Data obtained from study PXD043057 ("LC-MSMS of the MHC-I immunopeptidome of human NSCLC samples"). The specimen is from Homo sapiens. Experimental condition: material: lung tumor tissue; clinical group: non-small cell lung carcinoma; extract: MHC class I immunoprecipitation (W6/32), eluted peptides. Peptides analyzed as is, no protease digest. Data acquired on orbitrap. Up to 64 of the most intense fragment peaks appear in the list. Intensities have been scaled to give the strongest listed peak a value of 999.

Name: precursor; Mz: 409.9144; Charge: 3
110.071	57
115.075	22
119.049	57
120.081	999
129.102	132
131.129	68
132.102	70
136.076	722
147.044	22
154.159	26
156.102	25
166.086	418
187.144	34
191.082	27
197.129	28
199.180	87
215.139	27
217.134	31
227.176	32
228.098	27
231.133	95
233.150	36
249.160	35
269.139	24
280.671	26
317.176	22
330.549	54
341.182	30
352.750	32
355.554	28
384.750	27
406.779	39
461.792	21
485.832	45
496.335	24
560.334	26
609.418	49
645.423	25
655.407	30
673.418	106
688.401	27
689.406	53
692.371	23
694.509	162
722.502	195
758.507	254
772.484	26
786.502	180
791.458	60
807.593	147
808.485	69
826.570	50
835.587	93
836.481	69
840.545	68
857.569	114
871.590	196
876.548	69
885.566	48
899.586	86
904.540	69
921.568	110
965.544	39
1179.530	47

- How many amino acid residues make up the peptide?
  9 amino acid residues.

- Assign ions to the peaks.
  - y1, 166.086
- b4, 560.334
- b4++, 280.671
- b5, 673.418
- b6, 786.502
- b7, 899.586
- b4-CH4SO, 496.335
- b5-CH4SO, 609.418
- b5-H2O, 655.407
- b6-CH4SO, 722.502
- b6-H2O++, 384.750
- b7-CH4SO, 835.587
- a5, 645.423
- a6, 758.507
- a7, 871.590
- int(LI-CO), 199.180
- int(LI), 227.176
- F immonium, 120.081
- Y immonium, 136.076

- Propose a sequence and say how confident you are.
  M[Oxidation]RKKLILYF
Confidence: 98%